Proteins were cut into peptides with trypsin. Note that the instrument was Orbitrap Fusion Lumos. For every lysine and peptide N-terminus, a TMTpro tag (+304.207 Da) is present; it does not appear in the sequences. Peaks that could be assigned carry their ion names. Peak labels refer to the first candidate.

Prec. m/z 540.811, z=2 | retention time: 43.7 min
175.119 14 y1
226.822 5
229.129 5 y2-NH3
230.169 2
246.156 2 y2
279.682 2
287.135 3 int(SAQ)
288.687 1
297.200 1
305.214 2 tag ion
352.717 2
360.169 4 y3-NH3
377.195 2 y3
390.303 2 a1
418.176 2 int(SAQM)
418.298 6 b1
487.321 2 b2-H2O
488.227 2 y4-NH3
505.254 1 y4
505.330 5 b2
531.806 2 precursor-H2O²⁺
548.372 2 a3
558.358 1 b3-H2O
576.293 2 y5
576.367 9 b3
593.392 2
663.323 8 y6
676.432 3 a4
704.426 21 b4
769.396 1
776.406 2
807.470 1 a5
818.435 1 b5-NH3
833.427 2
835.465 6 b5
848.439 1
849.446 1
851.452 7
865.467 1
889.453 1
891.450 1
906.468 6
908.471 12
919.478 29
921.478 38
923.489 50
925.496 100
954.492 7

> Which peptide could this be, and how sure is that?
1. LSAQMAR (99%)

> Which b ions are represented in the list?
b1, b2, b3, b4 and b5.